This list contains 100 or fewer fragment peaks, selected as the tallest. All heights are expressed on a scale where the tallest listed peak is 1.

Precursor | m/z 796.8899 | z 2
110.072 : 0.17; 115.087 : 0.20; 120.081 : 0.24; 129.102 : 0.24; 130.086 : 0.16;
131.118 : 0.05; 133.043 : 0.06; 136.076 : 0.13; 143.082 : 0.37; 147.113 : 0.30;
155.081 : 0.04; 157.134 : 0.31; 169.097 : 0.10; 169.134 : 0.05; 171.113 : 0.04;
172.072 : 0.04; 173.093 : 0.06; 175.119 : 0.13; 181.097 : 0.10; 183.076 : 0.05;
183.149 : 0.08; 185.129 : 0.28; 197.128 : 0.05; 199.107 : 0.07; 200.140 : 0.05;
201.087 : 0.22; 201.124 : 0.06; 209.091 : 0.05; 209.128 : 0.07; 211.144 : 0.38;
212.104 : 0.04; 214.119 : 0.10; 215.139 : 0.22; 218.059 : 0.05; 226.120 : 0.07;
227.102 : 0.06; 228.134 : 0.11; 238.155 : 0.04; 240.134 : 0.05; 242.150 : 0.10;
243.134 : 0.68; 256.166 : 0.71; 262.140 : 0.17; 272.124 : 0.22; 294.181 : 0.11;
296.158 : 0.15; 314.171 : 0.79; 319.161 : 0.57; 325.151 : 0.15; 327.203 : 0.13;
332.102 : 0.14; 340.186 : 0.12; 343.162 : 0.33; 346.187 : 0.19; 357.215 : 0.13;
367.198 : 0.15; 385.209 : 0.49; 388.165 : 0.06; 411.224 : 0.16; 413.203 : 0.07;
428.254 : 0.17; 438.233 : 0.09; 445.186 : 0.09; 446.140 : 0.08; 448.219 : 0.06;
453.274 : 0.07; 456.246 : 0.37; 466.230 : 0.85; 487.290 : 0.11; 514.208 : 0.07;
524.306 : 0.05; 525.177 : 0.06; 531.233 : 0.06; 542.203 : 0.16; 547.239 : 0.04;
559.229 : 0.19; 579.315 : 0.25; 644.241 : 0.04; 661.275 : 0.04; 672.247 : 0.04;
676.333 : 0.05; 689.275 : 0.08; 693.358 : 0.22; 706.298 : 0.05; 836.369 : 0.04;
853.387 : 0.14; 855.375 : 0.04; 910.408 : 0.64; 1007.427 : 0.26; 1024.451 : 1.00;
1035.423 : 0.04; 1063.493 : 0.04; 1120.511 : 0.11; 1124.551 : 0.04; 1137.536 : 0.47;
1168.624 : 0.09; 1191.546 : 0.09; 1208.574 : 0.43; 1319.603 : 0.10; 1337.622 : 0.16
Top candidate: AALEAINGC[Carbamidomethyl]NLFGDK
Assignment confidence: near certain
Calculated mass: 1591.7664 Da | Error: -0.7 ppm | Bonds covered: 13 of 14 | Order not shown by the fragments: none
Ion assignments:
| m/z | ion |
|---|---|
| 115.087 | a2 |
| 120.081 | F immonium |
| 129.102 | y1-H2O |
| 130.086 | y1-NH3 |
| 133.043 | C(cam) immonium |
| 143.082 | b2 |
| 147.113 | y1 |
| 157.134 | int AL-CO |
| 172.072 | int NG |
| 173.093 | int EA-CO |
| 183.076 | int EA-H2O |
| 185.129 | int AL |
| 200.140 | int IN-CO |
| 201.087 | int EA |
| 215.139 | int LE-CO |
| 218.059 | int GC[Carbamidomethyl] |
| 228.134 | int IN |
| 238.155 | b3-H2O |
| 243.134 | int LE |
| 256.166 | b3 |
| 262.140 | y2 |
| 296.158 | int ALE-H2O |
| 314.171 | int ALE |
| 319.161 | y3 |
| 332.102 | int NGC[Carbamidomethyl] |
| 357.215 | a4 |
| 367.198 | b4-H2O |
| 385.209 | b4 |
| 388.165 | int C[Carbamidomethyl]NL |
| 438.233 | b5-H2O |
| 445.186 | int INGC[Carbamidomethyl] |
| 448.219 | y4-H2O |
| 456.246 | b5 |
| 466.230 | y4 |
| 579.315 | y5 |
| 676.333 | y6-NH3 |
| 693.358 | y6 |
| 836.369 | y7-NH3 |
| 853.387 | y7 |
| 910.408 | y8 |
| 1007.427 | y9-NH3 |
| 1024.451 | y9 |
| 1120.511 | y10-NH3 |
| 1137.536 | y10 |
| 1191.546 | y11-NH3 |
| 1208.574 | y11 |
| 1319.603 | y12-H2O |
| 1337.622 | y12 |

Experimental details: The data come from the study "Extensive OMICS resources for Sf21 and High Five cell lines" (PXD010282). The study's record names Spodoptera frugiperda and Trichoplusia ni. Proteins were cut into peptides with trypsin. The software merged each recognised isotope cluster into one peak at charge 1.